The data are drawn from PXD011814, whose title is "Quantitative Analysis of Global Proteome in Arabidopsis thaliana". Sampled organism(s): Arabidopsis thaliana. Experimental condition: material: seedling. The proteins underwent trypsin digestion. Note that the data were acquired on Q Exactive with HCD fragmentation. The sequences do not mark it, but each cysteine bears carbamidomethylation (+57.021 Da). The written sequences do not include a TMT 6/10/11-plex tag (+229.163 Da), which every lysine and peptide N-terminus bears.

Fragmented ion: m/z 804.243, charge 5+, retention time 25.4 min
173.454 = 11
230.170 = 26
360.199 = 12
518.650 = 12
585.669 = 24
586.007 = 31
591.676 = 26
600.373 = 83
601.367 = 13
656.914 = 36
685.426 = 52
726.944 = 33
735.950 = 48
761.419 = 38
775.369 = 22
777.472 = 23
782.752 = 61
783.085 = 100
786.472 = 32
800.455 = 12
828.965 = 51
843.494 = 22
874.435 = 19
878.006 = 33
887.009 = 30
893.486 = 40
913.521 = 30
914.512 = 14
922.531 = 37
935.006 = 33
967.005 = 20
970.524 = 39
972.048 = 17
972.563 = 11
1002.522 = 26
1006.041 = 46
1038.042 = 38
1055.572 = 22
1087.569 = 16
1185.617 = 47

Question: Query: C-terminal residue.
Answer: Arginine [R].

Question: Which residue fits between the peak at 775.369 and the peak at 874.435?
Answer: That is a gap of 99.066, so it matches valine (V) (residue mass 99.068).

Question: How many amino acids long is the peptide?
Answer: Length: 33 residues.

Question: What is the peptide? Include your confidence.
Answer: EKVVGIDLGTTNSAVAAM(+15.99)EGGKPTIVTNAEGQR, probability 99%

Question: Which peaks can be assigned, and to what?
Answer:
- tag ion, 230.170
- y3, 360.199
- b7++, 600.373
- b8++, 656.914
- b9++, 685.426
- b10-H2O++, 726.944
- b10++, 735.950
- y7, 775.369
- b11-H2O++, 777.472
- b11++, 786.472
- y13++, 800.455
- y14++, 828.965
- b12++, 843.494
- y8, 874.435
- b13-H2O++, 878.006
- b13++, 887.009
- y15++, 893.486
- b14-H2O++, 913.521
- b14++, 922.531
- y16-CH4SO++, 935.006
- y16++, 967.005
- y17-CH4SO++, 970.524
- y17++, 1002.522
- y18-CH4SO++, 1006.041
- y18++, 1038.042
- y19-CH4SO++, 1055.572
- y19++, 1087.569
- y11, 1185.617

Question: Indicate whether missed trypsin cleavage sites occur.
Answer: 1, C-terminal to K2.

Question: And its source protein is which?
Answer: Heat shock 70 kDa protein 7, chloroplastic (HSP70-7, Q9LTX9), residues 78 to 110 (shared; other genes: 4).

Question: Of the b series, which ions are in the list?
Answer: b7, b8, b9, b10, b11, b12, b13 and b14.

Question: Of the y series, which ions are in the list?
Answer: y3, y7, y8, y11, y13, y14, y15, y16, y17, y18 and y19.